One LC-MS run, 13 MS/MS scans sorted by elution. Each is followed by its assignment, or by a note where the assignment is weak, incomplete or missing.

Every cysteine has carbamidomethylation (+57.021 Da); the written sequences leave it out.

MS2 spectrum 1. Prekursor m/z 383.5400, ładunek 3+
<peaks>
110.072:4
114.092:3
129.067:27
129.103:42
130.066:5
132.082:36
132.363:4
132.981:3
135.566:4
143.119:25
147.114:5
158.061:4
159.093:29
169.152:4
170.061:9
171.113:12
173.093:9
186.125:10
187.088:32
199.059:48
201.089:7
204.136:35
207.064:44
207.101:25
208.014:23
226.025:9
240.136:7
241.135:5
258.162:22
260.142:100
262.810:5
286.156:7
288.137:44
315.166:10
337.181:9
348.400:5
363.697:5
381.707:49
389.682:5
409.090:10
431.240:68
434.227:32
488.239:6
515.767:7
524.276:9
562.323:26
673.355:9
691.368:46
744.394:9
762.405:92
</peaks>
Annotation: 147.114: y(1), 204.136: y(2), 434.227: y(4), 562.323: y(5), 691.368: y(6), 762.405: y(7), 381.707: y(7)++, 431.240: y(8)++, 524.276: y(9)++, 288.137: b(2), 129.103: y(1)-H2O, 186.125: y(2)-H2O, 315.166: y(3)-H2O, 673.355: y(6)-H2O, 337.181: y(6)-H2O++, 744.394: y(7)-H2O, 515.767: y(9)-NH3++, 260.142: a(2), 143.119: VA-CO internal, 171.113: VA internal, 173.093: AE-CO internal, 201.089: AE internal, 258.162: WV-CO internal, 286.156: WV internal, 488.239: EKTE internal, 159.093: Imm-W
Top hit: TWVAEKTEGK
Probability correct: 99%

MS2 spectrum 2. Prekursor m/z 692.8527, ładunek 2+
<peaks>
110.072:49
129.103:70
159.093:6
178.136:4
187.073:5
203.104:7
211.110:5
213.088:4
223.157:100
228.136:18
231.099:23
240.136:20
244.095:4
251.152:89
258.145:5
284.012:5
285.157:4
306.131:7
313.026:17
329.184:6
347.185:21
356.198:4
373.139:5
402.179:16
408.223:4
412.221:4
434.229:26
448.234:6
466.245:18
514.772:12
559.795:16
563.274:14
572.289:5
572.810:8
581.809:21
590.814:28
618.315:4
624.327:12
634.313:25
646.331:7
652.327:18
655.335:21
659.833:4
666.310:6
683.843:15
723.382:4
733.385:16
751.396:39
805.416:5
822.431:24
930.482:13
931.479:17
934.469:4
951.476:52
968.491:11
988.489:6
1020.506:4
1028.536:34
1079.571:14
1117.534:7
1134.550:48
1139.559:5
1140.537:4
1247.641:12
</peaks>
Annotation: 306.131: y(3), 434.229: y(4), 563.274: y(5), 634.313: y(6), 733.385: y(7), 1020.506: y(9), 1134.550: y(10), 1247.641: y(11), 624.327: y(11)++, 251.152: b(2), 466.245: b(4), 652.327: b(5), 751.396: b(6), 822.431: b(7), 951.476: b(8), 1079.571: b(9), 590.814: b(10)++, 655.335: b(11)++, 187.073: y(2)-H2O, 1117.534: y(10)-NH3, 347.185: b(3)-H2O, 448.234: b(4)-H2O, 805.416: b(7)-NH3, 581.809: b(10)-H2O++, 646.331: b(11)-H2O++, 223.157: a(2), 683.843: prec-H2O++, 203.104: TE-CO internal, 213.088: TE-H2O internal, 228.136: IN internal, 231.099: TE internal, 240.136: EK-H2O internal, 258.145: EK internal, 329.184: INT internal, 402.179: NTW internal, 110.072: Imm-H, 159.093: Imm-W
Top hit: HINTWVAEKTEG
Probability correct: 99%

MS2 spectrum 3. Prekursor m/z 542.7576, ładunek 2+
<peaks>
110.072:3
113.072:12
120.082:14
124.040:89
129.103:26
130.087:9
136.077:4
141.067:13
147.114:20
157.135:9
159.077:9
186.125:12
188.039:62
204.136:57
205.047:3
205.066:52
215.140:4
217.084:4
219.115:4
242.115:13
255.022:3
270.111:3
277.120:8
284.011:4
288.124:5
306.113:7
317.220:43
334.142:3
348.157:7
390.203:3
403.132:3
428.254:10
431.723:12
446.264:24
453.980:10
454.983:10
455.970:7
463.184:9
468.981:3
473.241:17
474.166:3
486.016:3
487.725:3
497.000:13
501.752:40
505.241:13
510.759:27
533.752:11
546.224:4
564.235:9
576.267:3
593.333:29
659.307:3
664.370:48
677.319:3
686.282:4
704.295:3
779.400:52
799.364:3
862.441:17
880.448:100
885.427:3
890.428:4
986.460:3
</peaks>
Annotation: 147.114: y(1), 204.136: y(2), 317.220: y(3), 446.264: y(4), 593.333: y(5), 664.370: y(6), 779.400: y(7), 390.203: y(7)++, 880.448: y(8), 205.066: b(2), 306.113: b(3), 129.103: y(1)-H2O, 130.087: y(1)-NH3, 186.125: y(2)-H2O, 428.254: y(4)-H2O, 862.441: y(8)-H2O, 431.723: y(8)-H2O++, 505.241: y(9)-H2O++, 141.067: b(2)-CH4SO, 242.115: b(3)-CH4SO, 403.132: b(4)-H2O, 474.166: b(5)-H2O, 704.295: b(7)-CH4SO, 510.759: prec-CH4SO++, 533.752: prec-H2O++, 217.084: TD internal, 219.115: AF internal, 277.120: FE internal, 334.142: DAF internal, 348.157: AFE internal, 463.184: DAFE internal, 120.082: Imm-F
Top hit: GM[+15.9949]TDAFELGK
Probability correct: 99%

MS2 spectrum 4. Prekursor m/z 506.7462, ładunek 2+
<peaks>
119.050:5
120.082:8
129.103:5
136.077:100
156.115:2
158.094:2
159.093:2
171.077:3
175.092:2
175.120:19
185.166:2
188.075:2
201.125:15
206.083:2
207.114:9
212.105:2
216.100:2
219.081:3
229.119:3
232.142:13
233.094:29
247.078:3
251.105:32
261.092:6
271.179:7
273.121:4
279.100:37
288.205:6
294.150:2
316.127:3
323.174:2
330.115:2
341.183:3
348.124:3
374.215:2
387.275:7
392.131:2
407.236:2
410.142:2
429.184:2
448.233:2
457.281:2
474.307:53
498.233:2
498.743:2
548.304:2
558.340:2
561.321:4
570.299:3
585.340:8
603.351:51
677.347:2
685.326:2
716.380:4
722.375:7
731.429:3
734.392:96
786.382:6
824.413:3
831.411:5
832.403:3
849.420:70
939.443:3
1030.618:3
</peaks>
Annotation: 175.120: y(1), 288.205: y(2), 387.275: y(3), 474.307: y(4), 603.351: y(5), 734.392: y(6), 849.420: y(7), 279.100: b(2), 410.142: b(3), 158.094: y(1)-NH3, 271.179: y(2)-NH3, 457.281: y(4)-NH3, 585.340: y(5)-H2O, 716.380: y(6)-H2O, 831.411: y(7)-H2O, 261.092: b(2)-H2O, 392.131: b(3)-H2O, 251.105: a(2), 498.233: prec-NH3++, 219.081: DM-CO internal, 247.078: DM internal, 330.115: MES-H2O internal, 348.124: MES internal, 136.077: Imm-Y
Top hit: YDMESVLR
Probability correct: 99%

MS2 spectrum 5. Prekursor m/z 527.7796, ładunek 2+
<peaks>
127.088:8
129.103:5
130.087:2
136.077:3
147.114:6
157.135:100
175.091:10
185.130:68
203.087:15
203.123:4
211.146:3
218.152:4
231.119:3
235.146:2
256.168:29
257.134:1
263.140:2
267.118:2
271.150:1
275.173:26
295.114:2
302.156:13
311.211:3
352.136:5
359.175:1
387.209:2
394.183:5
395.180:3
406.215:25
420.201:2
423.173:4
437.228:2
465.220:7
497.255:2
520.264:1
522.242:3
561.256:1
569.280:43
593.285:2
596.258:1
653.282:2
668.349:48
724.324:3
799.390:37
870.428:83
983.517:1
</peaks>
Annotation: 147.114: y(1), 218.152: y(2), 275.173: y(3), 406.215: y(4), 569.280: y(5), 668.349: y(6), 799.390: y(7), 870.428: y(8), 983.517: y(9), 185.130: b(2), 256.168: b(3), 387.209: b(4), 129.103: y(1)-H2O, 130.087: y(1)-NH3, 157.135: a(2), 175.091: AM-CO internal, 203.087: AM internal, 203.123: MV-CO internal, 231.119: MV internal, 235.146: VY-CO internal, 263.140: VY internal, 267.118: YM-CO internal, 295.114: YM internal, 302.156: AMV internal, 352.136: YMG internal, 394.183: MVY internal, 423.173: YMGA internal, 465.220: AMVY internal, 136.077: Imm-Y
Top hit: ALAMVYMGAK
Probability correct: 99%

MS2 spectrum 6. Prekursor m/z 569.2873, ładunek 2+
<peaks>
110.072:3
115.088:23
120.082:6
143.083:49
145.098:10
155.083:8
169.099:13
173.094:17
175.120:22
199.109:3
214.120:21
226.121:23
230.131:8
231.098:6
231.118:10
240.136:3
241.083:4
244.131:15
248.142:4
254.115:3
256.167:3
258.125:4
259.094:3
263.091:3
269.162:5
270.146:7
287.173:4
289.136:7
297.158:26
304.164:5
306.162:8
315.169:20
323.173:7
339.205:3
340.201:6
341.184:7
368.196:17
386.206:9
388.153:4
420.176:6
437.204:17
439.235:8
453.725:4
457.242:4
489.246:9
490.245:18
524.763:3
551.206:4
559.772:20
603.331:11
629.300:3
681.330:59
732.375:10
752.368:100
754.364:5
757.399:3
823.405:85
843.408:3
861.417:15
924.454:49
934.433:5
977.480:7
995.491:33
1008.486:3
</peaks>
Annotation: 175.120: y(1), 306.162: y(2), 437.204: y(3), 681.330: y(5), 752.368: y(6), 823.405: y(7), 924.454: y(8), 995.491: y(9), 143.083: b(2), 214.120: b(3), 315.169: b(4), 386.206: b(5), 457.242: b(6), 289.136: y(2)-NH3, 420.176: y(3)-NH3, 453.725: y(8)-H2O++, 977.480: y(9)-H2O, 489.246: y(9)-H2O++, 524.763: y(10)-H2O++, 297.158: b(4)-H2O, 368.196: b(5)-H2O, 439.235: b(6)-H2O, 115.088: a(2), 287.173: a(4), 145.098: AT-CO internal, 155.083: AT-H2O internal, 173.094: AT internal, 226.121: AAT-H2O internal, 244.131: AAT internal, 256.167: AAI internal, 263.091: MM internal
Top hit: AAATAAIMMMR
Probability correct: 99%

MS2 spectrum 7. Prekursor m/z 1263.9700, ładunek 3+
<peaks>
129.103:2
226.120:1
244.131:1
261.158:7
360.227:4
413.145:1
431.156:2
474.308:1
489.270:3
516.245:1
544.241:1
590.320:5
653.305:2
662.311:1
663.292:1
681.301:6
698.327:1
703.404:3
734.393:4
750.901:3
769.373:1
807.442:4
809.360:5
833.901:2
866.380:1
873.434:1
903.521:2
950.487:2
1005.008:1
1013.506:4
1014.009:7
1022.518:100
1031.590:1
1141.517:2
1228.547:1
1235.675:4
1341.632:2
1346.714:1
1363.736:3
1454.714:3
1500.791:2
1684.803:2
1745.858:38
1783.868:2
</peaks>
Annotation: 261.158: y(2), 360.227: y(3), 489.270: y(4), 590.320: y(5), 703.404: y(6), 903.521: y(8), 1031.590: y(9), 1235.675: y(11), 1363.736: y(12), 1500.791: y(13), 750.901: y(13)++, 807.442: y(14)++, 950.487: y(18)++, 1022.518: y(20)++, 129.103: y(1)-H2O, 244.131: y(2)-NH3, 1346.714: y(12)-NH3, 1013.506: y(20)-H2O++, 1014.009: y(20)-NH3++
Top hit: [+43.0058]-KGNTAAQMAQILSFNKSGGGGDIHQGFQSLLTEVNK
Probability correct: 90%

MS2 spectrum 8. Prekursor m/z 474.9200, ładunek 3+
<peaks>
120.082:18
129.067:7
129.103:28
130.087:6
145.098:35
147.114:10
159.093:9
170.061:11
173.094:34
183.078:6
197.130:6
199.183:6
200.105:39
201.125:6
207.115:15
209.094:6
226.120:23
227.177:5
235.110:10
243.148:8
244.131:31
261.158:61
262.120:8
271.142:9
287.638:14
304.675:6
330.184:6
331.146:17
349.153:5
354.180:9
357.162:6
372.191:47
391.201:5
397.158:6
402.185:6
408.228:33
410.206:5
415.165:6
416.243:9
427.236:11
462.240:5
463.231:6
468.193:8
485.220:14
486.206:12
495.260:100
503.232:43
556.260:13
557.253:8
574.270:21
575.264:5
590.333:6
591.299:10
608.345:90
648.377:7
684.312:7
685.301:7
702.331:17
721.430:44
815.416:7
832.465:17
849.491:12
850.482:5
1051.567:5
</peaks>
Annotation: 147.114: y(1), 261.158: y(2), 408.228: y(3), 495.260: y(4), 608.345: y(5), 304.675: y(5)++, 721.430: y(6), 849.491: y(7), 1051.567: y(9), 173.094: b(2), 244.131: b(3), 372.191: b(4), 503.232: b(5), 574.270: b(6), 702.331: b(7), 815.416: b(8), 129.103: y(1)-H2O, 130.087: y(1)-NH3, 243.148: y(2)-H2O, 391.201: y(3)-NH3, 590.333: y(5)-H2O, 832.465: y(7)-NH3, 416.243: y(7)-H2O++, 226.120: b(3)-H2O, 354.180: b(4)-H2O, 485.220: b(5)-H2O, 486.206: b(5)-NH3, 556.260: b(6)-H2O, 684.312: b(7)-H2O, 685.301: b(7)-NH3, 145.098: a(2), 199.183: IL-CO internal, 200.105: AQ internal, 201.125: LS internal, 207.115: SF-CO internal, 227.177: IL internal, 235.110: SF internal, 262.120: FN internal, 271.142: AAQ internal, 331.146: AQM internal, 349.153: SFN internal, 402.185: AAQM internal, 462.240: LSFN internal, 120.082: Imm-F
Top hit: TAAQMAQILSFNK
Probability correct: 90%

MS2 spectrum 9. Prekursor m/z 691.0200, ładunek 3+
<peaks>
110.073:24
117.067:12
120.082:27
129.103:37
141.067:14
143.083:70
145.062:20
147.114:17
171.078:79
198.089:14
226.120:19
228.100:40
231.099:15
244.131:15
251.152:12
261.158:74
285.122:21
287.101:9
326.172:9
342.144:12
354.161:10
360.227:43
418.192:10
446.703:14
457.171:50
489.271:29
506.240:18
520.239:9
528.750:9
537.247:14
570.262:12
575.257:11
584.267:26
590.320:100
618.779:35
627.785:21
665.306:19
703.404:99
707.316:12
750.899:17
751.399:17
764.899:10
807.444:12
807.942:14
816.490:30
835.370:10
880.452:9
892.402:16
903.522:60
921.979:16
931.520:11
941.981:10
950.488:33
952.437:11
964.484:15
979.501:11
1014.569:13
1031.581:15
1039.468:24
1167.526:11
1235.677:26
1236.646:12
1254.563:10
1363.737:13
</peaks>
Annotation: 147.114: y(1), 261.158: y(2), 360.227: y(3), 489.271: y(4), 590.320: y(5), 703.404: y(6), 816.490: y(7), 903.522: y(8), 1031.581: y(9), 129.103: y(1)-H2O, 244.131: y(2)-NH3, 110.073: Imm-H, 120.082: Imm-F
Top hit: [+42.0106]-EEDIHRAFQSLLTEVNK
Probability correct: 90%

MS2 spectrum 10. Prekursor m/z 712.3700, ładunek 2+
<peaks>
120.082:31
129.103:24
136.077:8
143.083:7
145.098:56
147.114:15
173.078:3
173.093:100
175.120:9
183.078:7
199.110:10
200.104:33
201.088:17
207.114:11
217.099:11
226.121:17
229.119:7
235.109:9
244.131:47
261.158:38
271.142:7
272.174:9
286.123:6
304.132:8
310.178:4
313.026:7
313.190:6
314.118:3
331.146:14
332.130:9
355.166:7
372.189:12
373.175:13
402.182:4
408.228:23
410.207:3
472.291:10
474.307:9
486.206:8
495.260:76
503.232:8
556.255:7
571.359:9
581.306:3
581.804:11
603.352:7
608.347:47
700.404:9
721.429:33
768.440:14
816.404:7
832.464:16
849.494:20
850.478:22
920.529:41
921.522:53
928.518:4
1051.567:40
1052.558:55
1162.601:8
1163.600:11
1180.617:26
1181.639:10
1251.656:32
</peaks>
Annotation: 147.114: y(1), 261.158: y(2), 408.228: y(3), 495.260: y(4), 608.347: y(5), 721.429: y(6), 849.494: y(7), 920.529: y(8), 1051.567: y(9), 1180.617: y(10), 1251.656: y(11), 173.093: b(2), 244.131: b(3), 373.175: b(4), 816.404: b(8), 1163.600: b(11), 129.103: y(1)-H2O, 832.464: y(7)-NH3, 1162.601: y(10)-H2O, 581.804: y(10)-H2O++, 226.121: b(3)-H2O, 355.166: b(4)-H2O, 486.206: b(5)-H2O, 145.098: a(2), 143.083: AA internal, 200.104: AQ internal, 201.088: AQ[+0.9840] internal, 207.114: SF-CO internal, 217.099: SF-H2O internal, 235.109: SF internal, 313.190: AQI internal, 331.146: MAQ internal, 332.130: AQ[+0.9840]M internal, 120.082: Imm-F
Top hit: TAAQ[+0.9840]MAQILSFNK
Probability correct: 70%
Close rivals: TAAQMAQ[+0.9840]ILSFNK 30%
Localization is not certain.

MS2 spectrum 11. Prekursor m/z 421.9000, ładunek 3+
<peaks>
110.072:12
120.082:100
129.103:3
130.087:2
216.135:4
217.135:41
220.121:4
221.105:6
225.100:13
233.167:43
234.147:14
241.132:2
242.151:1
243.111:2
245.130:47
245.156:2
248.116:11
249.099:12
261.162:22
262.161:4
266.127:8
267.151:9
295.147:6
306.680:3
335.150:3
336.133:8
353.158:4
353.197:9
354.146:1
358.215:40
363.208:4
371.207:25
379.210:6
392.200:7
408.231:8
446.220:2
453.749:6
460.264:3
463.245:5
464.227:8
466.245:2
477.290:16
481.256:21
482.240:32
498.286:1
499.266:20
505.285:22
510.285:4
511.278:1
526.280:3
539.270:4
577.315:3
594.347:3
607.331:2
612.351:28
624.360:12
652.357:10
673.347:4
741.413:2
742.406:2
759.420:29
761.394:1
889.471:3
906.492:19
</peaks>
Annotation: 234.147: y(2), 371.207: y(3), 499.266: y(4), 612.351: y(5), 306.680: y(5)++, 759.420: y(6), 906.492: y(7), 453.749: y(7)++, 245.130: b(2), 358.215: b(3), 505.285: b(4), 652.357: b(5), 129.103: y(1)-H2O, 130.087: y(1)-NH3, 216.135: y(2)-H2O, 353.197: y(3)-H2O, 481.256: y(4)-H2O, 482.240: y(4)-NH3, 241.132: y(4)-H2O++, 741.413: y(6)-H2O, 889.471: y(7)-NH3, 217.135: a(2), 477.290: a(4), 624.360: a(5), 225.100: HS internal, 233.167: FL-CO internal, 242.151: IQ internal, 261.162: FL internal, 266.127: QH internal, 267.151: FF-CO internal, 295.147: FF internal, 335.150: QHS-H2O internal, 353.158: QHS internal, 379.210: IQH internal, 408.231: FLF internal, 466.245: IQHS internal, 526.280: FIQH internal, 110.072: Imm-H, 120.082: Imm-F
Top hit: PFLFFIQHSK
Probability correct: 90%

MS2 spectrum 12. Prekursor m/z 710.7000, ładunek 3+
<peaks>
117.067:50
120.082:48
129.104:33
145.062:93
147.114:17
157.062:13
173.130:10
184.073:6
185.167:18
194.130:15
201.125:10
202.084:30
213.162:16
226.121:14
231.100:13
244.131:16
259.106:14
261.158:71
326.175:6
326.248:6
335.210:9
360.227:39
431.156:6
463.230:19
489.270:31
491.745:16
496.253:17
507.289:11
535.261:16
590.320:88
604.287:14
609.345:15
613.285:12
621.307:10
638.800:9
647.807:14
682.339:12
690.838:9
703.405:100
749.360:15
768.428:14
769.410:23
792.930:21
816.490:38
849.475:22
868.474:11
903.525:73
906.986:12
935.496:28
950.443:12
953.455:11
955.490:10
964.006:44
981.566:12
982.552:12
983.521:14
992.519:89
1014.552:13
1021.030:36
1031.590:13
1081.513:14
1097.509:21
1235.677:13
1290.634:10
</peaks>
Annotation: 147.114: y(1), 261.158: y(2), 360.227: y(3), 489.270: y(4), 590.320: y(5), 703.405: y(6), 816.490: y(7), 903.525: y(8), 1031.590: y(9), 231.100: b(2), 129.104: y(1)-H2O, 244.131: y(2)-NH3, 1014.552: y(9)-NH3, 507.289: y(9)-H2O++, 1081.513: b(9)-H2O, 120.082: Imm-F
Top hit: TEEDIHRAFQSLLTEVNK
Probability correct: 90%

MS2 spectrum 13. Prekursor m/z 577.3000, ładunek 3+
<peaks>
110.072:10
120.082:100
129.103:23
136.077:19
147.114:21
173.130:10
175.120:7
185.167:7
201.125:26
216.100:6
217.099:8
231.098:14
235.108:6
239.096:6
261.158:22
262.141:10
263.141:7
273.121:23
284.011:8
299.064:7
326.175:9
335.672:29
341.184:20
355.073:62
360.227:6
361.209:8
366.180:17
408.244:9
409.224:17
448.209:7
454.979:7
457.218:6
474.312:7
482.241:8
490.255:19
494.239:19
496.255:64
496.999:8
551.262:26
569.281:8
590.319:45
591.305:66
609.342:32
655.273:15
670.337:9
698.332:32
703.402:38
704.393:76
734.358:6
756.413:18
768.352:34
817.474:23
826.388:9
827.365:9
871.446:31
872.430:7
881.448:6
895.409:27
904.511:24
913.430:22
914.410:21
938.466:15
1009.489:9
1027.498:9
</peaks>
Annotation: 147.114: y(1), 262.141: y(2), 361.209: y(3), 490.255: y(4), 591.305: y(5), 704.393: y(6), 817.474: y(7), 904.511: y(8), 590.319: y(10)++, 366.180: b(3), 494.239: b(4), 551.262: b(5), 698.332: b(6), 826.388: b(7), 913.430: b(8), 457.218: b(8)++, 129.103: y(1)-H2O, 895.409: b(8)-H2O, 448.209: b(8)-H2O++, 1009.489: b(9)-NH3, 201.125: a(2), 670.337: a(6), 216.100: QS internal, 231.098: TE internal, 110.072: Imm-H, 120.082: Imm-F
Top hit: DIHQGFQSLLTEVN[+0.9840]K
Probability correct: 99%

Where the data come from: The analysed material came from Homo sapiens. Fragmentation by HCD.